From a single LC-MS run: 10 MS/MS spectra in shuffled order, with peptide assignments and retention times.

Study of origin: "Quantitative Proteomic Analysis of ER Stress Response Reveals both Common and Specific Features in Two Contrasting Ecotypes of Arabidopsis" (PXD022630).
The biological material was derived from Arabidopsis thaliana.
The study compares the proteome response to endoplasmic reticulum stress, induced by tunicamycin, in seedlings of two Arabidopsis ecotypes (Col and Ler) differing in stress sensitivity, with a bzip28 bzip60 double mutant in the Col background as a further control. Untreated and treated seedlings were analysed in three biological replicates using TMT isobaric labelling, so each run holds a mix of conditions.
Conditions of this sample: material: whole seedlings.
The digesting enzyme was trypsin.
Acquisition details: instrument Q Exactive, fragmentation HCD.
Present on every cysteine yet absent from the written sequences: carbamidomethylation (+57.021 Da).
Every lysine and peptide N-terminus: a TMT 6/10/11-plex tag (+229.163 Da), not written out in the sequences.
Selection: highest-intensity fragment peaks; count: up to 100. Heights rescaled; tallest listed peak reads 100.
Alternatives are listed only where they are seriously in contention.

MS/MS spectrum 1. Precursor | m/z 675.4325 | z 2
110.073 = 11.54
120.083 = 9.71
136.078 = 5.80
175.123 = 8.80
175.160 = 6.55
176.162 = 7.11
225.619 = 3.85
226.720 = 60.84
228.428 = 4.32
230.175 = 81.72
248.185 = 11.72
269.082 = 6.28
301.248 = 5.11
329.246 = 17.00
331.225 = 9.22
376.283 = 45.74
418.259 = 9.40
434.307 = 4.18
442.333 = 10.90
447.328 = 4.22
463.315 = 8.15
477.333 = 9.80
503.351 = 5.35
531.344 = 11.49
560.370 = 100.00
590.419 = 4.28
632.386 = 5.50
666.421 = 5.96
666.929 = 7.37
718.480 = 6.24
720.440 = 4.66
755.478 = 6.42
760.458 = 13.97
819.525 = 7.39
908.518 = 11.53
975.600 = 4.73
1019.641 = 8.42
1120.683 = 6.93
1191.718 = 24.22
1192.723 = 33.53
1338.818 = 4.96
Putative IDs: {"TSLTQLTK": "99%"}
Fragment ions: 230.175 tag ion, 331.225 b1, 376.283 y1, 418.259 b2, 477.333 y2, 503.351 a3, 531.344 b3, 590.419 y3, 632.386 b4, 666.929 prec-NH3^2, 718.480 y4, 760.458 b5, 819.525 y5, 1019.641 y7
Elution time: 21.0 minutes

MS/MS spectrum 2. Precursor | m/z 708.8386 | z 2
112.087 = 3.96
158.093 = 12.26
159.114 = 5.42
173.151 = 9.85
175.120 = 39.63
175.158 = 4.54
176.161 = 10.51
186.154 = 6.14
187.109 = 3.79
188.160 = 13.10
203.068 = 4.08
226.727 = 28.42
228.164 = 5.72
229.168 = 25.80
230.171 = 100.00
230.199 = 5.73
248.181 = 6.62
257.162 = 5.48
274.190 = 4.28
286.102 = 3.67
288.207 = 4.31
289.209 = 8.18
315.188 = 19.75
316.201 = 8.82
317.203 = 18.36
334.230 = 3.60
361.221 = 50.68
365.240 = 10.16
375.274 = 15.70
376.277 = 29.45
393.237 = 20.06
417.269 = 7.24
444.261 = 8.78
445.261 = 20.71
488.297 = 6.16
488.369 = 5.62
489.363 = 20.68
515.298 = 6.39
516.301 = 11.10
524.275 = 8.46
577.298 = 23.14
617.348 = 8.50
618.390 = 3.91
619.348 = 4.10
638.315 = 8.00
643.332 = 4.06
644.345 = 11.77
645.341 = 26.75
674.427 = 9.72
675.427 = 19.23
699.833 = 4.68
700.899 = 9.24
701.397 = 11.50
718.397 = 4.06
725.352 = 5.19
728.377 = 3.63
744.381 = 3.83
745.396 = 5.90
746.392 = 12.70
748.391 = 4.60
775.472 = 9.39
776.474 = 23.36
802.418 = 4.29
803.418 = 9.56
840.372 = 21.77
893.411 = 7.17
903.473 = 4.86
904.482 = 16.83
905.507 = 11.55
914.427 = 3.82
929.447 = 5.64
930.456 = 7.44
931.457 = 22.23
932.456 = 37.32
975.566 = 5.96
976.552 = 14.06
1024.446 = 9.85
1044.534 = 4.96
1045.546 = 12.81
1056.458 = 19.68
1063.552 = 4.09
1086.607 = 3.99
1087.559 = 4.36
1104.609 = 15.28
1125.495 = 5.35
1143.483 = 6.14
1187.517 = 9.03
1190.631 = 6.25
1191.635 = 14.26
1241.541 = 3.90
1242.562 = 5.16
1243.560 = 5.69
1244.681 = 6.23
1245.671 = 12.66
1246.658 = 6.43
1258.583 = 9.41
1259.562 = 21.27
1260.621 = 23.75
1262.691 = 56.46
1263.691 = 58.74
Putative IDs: {"YMNSDTDSVR": "90%"}
Fragment ions: 112.087 immonium R-NH3, 158.093 y1-NH3, 175.120 y1, 230.171 tag ion, 257.162 y2-NH3, 274.190 y2, 361.221 y3, 365.240 a1, 393.237 b1, 524.275 b2, 577.298 y5, 638.315 b3, 699.833 prec-H2O^2, 725.352 b4, 840.372 b5, 893.411 y8, 1024.446 y9, 1056.458 b7, 1125.495 b8-H2O, 1143.483 b8, 1242.562 b9, 1243.560 b9 isotope
Elution time: 8.9 minutes

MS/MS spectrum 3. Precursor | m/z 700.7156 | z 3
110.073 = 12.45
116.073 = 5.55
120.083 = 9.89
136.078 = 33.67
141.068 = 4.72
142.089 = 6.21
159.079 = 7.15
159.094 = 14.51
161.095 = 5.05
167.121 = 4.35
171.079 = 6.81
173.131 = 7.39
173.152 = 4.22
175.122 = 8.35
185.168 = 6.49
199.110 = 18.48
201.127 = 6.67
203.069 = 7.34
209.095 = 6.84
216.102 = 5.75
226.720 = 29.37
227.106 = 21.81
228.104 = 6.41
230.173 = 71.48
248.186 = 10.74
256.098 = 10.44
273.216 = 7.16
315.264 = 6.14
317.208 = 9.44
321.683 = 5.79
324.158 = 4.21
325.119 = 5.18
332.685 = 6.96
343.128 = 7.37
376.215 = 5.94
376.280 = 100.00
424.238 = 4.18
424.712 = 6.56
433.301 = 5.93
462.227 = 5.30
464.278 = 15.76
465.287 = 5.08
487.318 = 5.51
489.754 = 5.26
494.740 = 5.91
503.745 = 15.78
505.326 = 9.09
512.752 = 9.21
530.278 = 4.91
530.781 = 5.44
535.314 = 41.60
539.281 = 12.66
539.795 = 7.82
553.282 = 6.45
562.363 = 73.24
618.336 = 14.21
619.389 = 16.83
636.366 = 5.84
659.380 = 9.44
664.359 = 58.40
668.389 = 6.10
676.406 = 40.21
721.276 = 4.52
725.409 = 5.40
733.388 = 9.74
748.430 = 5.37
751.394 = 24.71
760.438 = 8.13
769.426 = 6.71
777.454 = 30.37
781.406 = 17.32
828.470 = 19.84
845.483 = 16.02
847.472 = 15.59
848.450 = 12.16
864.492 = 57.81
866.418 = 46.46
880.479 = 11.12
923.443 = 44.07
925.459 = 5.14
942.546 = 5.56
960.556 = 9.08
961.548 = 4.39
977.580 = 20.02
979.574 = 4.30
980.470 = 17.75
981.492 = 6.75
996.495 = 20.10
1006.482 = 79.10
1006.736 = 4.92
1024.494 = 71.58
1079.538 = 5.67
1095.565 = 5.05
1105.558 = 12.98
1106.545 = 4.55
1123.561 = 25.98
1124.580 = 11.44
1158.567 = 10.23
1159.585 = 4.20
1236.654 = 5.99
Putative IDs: {"SFAESN(deam)GTVLSTNWK": "99%"}
Fragment ions: 120.083 immonium F, 141.068 int(GT-H2O), 159.079 int(GT), 159.094 immonium W, 173.131 int(TV-CO), 201.127 int(TV), 203.069 int(SN(deam)), 216.102 int(TN), 230.173 tag ion, 317.208 b1, 376.280 y1, 424.238 y5-NH3^2, 464.278 b2, 465.287 b2 isotope, 535.314 b3, 562.363 y2, 636.366 a4, 659.380 y3-NH3, 664.359 b4, 676.406 y3, 733.388 b5-H2O, 751.394 b5, 760.438 y4-NH3, 777.454 y4, 847.472 y5-NH3, 864.492 y5, 866.418 b6, 923.443 b7, 960.556 y6-NH3, 961.548 y6-NH3 isotope, 977.580 y6, 996.495 a8, 1006.482 b8-H2O, 1024.494 b8, 1095.565 a9, 1105.558 b9-H2O, 1106.545 b9-NH3, 1123.561 b9, 1124.580 b9 isotope, 1236.654 b10
Elution time: 32.2 minutes

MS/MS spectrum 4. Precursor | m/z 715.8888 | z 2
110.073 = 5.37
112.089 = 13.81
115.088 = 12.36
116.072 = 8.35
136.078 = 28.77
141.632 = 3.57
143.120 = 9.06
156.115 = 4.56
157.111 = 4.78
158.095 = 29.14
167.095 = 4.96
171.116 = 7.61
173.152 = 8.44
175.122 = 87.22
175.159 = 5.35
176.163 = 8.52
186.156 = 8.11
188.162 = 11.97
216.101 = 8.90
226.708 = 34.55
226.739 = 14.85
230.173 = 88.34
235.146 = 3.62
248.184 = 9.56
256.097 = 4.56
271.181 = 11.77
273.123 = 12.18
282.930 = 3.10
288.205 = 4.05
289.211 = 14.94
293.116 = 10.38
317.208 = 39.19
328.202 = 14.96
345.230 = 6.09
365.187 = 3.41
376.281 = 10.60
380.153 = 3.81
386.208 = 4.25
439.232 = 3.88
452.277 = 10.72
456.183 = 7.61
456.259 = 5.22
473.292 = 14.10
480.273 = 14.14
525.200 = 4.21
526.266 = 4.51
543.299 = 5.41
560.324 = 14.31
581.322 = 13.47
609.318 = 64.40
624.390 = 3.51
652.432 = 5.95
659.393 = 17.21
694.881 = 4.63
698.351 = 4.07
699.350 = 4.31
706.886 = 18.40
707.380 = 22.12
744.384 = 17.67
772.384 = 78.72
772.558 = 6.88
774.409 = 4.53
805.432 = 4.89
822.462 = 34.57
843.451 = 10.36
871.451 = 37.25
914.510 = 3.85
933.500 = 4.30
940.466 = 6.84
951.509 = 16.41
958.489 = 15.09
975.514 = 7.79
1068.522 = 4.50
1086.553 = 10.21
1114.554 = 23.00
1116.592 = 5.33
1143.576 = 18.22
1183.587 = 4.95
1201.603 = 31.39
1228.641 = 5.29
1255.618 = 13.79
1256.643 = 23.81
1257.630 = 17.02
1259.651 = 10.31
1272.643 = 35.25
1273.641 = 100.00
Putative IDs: {"SYEYVSQGLR": "99%"}
Fragment ions: 112.089 immonium R-NH3, 136.078 immonium Y, 143.120 int(GL-CO), 157.111 y1-H2O, 158.095 y1-NH3, 171.116 int(GL), 175.122 y1, 216.101 int(SQ), 230.173 tag ion, 271.181 y2-NH3, 273.123 int(SQG), 288.205 y2, 289.211 a1, 293.116 int(YE), 317.208 b1, 328.202 y3-NH3, 345.230 y3, 386.208 int(SQGL), 452.277 a2, 456.183 int(YEY), 456.259 y4-NH3, 473.292 y4, 480.273 b2, 543.299 y5-NH3, 560.324 y5, 581.322 a3, 609.318 b3, 659.393 y6, 706.886 prec-H2O^2, 707.380 prec-NH3^2, 744.384 a4, 772.384 b4, 805.432 y7-NH3, 822.462 y7, 843.451 a5, 871.451 b5, 933.500 y8-H2O, 940.466 b6-H2O, 951.509 y8, 958.489 b6, 1086.553 b7, 1143.576 b8, 1256.643 b9, 1257.630 b9 isotope
Elution time: 15.8 minutes

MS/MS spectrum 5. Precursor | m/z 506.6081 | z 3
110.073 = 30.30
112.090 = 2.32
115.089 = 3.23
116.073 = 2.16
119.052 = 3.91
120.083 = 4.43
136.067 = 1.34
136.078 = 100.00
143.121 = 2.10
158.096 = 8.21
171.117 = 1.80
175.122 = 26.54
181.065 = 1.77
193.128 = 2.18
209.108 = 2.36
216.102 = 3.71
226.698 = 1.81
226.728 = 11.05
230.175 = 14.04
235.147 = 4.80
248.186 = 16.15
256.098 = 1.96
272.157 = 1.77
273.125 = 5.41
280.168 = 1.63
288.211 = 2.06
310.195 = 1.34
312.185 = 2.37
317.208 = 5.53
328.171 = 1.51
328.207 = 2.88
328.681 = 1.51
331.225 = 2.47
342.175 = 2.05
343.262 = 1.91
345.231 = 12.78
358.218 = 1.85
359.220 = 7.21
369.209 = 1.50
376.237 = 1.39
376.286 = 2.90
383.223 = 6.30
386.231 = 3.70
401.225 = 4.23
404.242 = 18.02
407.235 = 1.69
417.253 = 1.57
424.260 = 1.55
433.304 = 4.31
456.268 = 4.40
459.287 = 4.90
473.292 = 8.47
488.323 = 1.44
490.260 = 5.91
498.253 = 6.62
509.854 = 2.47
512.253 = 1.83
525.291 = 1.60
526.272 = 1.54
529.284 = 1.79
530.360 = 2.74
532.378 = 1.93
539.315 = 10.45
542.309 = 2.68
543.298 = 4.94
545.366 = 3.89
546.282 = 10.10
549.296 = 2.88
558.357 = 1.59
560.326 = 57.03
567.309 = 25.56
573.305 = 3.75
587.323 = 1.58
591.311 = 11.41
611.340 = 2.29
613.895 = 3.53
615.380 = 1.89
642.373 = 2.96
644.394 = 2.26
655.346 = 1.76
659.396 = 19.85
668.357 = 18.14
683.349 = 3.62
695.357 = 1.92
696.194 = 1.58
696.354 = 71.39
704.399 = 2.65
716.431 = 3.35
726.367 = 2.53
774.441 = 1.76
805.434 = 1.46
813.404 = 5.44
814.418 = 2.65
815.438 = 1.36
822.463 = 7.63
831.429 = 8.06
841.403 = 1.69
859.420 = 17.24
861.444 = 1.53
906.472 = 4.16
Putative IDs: {"SSYEYVSQGLR": "99%"}
Fragment ions: 112.090 immonium R-NH3, 136.078 immonium Y, 143.121 int(GL-CO), 158.096 y1-NH3, 171.117 int(GL), 175.122 y1, 216.102 int(SQ), 230.175 tag ion, 273.125 int(SQG), 288.211 y2, 317.208 b1, 328.207 y3-NH3, 345.231 y3, 386.231 b2-H2O, 404.242 b2, 456.268 y4-NH3, 473.292 y4, 539.315 a3, 543.298 y5-NH3, 549.296 b3-H2O, 560.326 y5, 567.309 b3, 642.373 y6-NH3, 659.396 y6, 668.357 a4, 696.354 b4, 805.434 y7-NH3, 822.463 y7, 831.429 a5, 841.403 b5-H2O, 859.420 b5
Elution time: 15.6 minutes

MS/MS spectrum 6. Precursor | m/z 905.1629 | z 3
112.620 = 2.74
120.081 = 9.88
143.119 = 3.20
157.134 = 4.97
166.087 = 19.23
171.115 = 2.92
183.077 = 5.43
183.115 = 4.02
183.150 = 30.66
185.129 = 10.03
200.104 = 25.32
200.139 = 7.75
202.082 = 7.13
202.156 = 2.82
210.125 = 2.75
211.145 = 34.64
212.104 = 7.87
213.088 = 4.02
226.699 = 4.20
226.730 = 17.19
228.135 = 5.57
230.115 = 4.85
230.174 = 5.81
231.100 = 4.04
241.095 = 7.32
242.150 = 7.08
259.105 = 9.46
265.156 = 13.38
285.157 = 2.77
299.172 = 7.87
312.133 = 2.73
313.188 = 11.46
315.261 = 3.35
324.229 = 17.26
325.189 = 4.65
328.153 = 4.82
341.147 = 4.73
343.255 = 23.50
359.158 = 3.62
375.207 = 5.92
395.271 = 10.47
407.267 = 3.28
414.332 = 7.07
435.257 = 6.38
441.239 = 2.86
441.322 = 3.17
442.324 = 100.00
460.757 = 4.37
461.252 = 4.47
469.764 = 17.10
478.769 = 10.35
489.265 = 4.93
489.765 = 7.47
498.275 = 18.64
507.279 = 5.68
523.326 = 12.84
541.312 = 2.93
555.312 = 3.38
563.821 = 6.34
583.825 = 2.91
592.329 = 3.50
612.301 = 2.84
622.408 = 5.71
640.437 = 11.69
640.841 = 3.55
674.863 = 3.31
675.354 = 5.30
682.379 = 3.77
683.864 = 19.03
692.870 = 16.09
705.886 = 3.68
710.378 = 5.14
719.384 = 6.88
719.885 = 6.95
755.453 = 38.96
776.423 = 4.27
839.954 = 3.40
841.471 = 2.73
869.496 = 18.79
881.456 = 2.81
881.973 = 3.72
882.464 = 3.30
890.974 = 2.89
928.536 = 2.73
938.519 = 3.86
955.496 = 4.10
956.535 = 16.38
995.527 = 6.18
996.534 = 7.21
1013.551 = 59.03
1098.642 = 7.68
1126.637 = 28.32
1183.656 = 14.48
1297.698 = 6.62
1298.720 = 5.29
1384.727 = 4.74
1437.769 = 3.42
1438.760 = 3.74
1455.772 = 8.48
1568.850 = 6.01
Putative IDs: {"LVPTDNSGLGNSALQTEPIIAQVF": "90%"}
Fragment ions: 120.081 immonium F, 143.119 int(GL-CO), 157.134 int(AL-CO), 166.087 y1, 171.115 int(GL), 183.150 int(PI-CO), 185.129 int(AL), 200.104 int(AQ), 200.139 int(QV-CO), 202.082 int(NS), 211.145 int(PI), 212.104 int(QT-H2O), 213.088 int(TE-H2O), 228.135 int(QV), 230.115 int(QT), 230.174 tag ion, 231.100 int(TE), 241.095 int(NSG-H2O), 242.150 int(LQ), 259.105 int(NSG), 265.156 y2, 285.157 int(LGN), 299.172 int(AQV), 313.188 int(ALQ), 315.261 a1, 324.229 int(PII), 328.153 int(TEP), 341.147 int(QTE-H2O), 343.255 b1, 359.158 int(QTE), 375.207 y3-H2O, 395.271 int(PIIA), 414.332 a2, 441.239 int(TEPI), 442.324 b2, 523.326 int(PIIAQ), 622.408 b4-H2O, 755.453 b5, 869.496 b6, 928.536 a7, 938.519 b7-H2O, 956.535 b7, 1013.551 b8, 1098.642 a9, 1126.637 b9, 1183.656 b10, 1297.698 b11, 1298.720 b11 isotope, 1384.727 b12, 1437.769 b13-H2O, 1438.760 b13-H2O isotope, 1455.772 b13, 1568.850 b14
Elution time: 58.0 minutes

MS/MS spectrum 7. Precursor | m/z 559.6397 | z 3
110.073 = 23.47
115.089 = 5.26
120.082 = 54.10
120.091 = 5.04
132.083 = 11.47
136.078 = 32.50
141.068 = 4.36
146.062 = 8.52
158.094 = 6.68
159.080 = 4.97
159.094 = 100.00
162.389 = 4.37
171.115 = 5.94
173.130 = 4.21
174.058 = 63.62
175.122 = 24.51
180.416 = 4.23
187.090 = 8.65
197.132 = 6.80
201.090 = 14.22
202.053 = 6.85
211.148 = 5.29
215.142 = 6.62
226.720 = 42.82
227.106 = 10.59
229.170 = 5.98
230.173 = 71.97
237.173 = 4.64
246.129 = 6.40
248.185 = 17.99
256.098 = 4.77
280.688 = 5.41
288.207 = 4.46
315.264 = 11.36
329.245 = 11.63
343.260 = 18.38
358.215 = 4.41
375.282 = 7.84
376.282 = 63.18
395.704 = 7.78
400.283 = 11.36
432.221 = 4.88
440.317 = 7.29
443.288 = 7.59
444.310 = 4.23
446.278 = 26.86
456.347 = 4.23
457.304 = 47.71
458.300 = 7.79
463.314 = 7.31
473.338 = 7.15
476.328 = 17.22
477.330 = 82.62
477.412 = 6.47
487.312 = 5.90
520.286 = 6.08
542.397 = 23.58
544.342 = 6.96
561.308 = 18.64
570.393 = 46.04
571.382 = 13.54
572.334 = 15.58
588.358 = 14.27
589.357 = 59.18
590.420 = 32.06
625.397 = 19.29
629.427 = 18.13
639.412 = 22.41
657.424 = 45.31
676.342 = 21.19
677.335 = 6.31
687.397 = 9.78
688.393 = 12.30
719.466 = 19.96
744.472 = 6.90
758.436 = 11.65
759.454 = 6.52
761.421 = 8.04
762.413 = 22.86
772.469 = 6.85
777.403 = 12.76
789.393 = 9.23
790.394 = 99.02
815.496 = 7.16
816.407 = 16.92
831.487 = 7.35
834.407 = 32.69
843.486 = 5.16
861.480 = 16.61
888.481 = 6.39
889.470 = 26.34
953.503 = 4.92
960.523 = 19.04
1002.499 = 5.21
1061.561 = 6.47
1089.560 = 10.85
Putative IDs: {"IGGLSWGTDDASLR": "99%"}
Fragment ions: 158.094 y1-NH3, 159.094 immonium W, 175.122 y1, 230.173 tag ion, 288.207 y2, 315.264 a1, 343.260 b1, 358.215 y3-NH3, 400.283 b2, 446.278 y4, 457.304 b3, 458.300 b3 isotope, 542.397 a4, 561.308 y5, 570.393 b4, 629.427 a5, 639.412 b5-H2O, 657.424 b5, 676.342 y6, 677.335 y6 isotope, 816.407 y8-H2O, 834.407 y8
Elution time: 32.1 minutes

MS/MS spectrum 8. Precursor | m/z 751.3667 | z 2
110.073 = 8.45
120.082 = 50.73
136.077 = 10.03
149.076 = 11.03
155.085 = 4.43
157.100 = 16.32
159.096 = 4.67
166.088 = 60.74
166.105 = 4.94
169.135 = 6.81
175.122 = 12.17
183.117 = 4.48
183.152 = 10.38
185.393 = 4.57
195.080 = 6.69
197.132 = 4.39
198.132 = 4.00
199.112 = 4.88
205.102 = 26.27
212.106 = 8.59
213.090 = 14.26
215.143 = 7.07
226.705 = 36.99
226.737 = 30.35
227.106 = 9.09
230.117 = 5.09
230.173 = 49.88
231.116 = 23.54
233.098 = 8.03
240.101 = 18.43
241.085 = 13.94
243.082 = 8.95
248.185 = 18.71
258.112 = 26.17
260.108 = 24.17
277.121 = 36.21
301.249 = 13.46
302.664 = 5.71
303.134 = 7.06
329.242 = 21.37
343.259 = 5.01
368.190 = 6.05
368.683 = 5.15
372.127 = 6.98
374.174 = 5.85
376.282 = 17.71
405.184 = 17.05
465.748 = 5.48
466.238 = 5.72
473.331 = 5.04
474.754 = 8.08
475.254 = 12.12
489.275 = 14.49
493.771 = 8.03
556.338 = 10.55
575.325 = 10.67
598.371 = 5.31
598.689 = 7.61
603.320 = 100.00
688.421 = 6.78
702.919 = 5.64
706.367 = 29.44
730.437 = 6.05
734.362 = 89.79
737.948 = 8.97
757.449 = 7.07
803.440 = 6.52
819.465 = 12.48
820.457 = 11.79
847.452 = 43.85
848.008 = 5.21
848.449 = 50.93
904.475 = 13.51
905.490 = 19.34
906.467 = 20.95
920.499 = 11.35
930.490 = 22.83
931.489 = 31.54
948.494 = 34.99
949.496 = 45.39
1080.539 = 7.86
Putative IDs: {"VCNMLTMQEF": "99%"}
Fragment ions: 120.082 immonium F, 166.088 y1, 230.173 tag ion, 277.121 y2-H2O, 301.249 a1, 329.242 b1, 405.184 y3-H2O, 489.275 b2, 575.325 a3, 603.320 b3, 706.367 a4, 734.362 b4, 847.452 b5, 920.499 a6, 930.490 b6-H2O, 948.494 b6
Elution time: 41.4 minutes

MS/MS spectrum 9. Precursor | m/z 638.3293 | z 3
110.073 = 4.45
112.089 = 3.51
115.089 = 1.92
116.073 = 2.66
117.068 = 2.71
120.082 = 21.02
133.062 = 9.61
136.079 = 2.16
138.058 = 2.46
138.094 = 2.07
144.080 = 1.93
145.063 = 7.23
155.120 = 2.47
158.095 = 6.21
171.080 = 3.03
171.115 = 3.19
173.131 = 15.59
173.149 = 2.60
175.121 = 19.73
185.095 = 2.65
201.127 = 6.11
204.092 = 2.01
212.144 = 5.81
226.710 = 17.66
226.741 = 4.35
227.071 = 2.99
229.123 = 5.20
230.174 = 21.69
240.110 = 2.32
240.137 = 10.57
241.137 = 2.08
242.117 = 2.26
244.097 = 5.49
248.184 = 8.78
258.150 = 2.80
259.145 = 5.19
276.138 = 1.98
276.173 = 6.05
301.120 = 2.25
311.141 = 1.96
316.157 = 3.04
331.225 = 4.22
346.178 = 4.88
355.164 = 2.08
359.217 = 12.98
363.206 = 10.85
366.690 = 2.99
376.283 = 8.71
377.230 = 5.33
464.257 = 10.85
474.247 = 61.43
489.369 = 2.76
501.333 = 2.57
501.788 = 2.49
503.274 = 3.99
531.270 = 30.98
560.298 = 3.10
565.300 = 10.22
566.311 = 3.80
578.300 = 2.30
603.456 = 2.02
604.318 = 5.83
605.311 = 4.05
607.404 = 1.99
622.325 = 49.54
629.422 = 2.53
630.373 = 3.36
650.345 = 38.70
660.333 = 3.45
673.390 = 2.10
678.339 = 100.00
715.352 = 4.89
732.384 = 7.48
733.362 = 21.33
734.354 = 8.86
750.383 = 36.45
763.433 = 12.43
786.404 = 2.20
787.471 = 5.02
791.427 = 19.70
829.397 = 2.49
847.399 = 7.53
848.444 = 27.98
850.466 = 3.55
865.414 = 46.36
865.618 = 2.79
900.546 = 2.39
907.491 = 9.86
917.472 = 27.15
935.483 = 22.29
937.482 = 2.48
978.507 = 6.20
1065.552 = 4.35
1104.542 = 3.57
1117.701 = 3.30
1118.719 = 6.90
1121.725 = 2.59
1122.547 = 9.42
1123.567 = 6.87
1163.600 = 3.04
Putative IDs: {"EN(deam)GFIGSIDQGTTSTR": "99%"}
Fragment ions: 112.089 immonium R-NH3, 117.068 int(GS-CO), 120.082 immonium F, 145.063 int(GS), 158.095 y1-NH3, 171.115 int(IG), 173.131 int(SI-CO), 175.121 y1, 201.127 int(SI), 229.123 int(ID), 230.174 tag ion, 240.137 int(IGS-H2O), 241.137 int(IGS-H2O) isotope, 244.097 int(DQ), 258.150 int(IGS), 259.145 y2-NH3, 276.173 y2, 301.120 int(DQG), 316.157 int(SID), 331.225 a1, 346.178 y3-NH3, 359.217 b1, 363.206 y3, 366.690 y7-H2O^2, 464.257 y4, 474.247 b2, 503.274 a3, 531.270 b3, 565.300 y5, 566.311 y5 isotope, 604.318 y6-H2O, 605.311 y6-NH3, 622.325 y6, 650.345 a4, 660.333 b4-H2O, 678.339 b4, 732.384 y7-H2O, 733.362 y7-NH3, 734.354 y7-NH3 isotope, 750.383 y7, 763.433 a5, 791.427 b5, 847.399 y8-H2O, 848.444 b6, 865.414 y8, 907.491 a7, 917.472 b7-H2O, 935.483 b7, 978.507 y9, 1065.552 y10, 1104.542 y11-H2O, 1122.547 y11, 1123.567 y11 isotope, 1163.600 b9
Elution time: 22.4 minutes

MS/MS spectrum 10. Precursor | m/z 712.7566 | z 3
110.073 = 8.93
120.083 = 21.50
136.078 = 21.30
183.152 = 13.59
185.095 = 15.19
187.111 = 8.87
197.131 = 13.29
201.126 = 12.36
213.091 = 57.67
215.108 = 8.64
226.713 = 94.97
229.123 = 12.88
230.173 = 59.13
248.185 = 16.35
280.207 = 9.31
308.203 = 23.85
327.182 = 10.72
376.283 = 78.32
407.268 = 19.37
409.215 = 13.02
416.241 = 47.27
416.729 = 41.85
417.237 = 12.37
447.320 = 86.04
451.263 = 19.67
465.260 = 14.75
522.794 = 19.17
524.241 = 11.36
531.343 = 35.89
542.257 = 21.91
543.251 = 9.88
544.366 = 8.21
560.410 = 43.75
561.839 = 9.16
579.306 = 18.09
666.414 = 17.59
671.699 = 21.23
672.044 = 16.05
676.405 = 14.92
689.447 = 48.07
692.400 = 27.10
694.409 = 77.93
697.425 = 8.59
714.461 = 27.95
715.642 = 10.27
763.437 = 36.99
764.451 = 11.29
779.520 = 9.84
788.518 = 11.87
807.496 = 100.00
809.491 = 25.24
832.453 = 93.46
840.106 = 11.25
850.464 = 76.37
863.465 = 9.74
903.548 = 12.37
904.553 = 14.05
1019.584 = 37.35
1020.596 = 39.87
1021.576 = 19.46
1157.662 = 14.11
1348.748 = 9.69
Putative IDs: {"TLSYLPDLTDVELAK": "99%"}
Fragment ions: 136.078 immonium Y, 230.173 tag ion, 376.283 y1, 447.320 y2, 531.343 b3, 542.257 int(PDLTD), 543.251 int(PDLTD) isotope, 560.410 y3, 666.414 a4, 676.405 b4-H2O, 689.447 y4, 694.409 b4, 788.518 y5, 807.496 b5, 903.548 y6, 904.553 b6, 1019.584 b7, 1020.596 b7 isotope, 1348.748 b10
Elution time: 46.5 minutes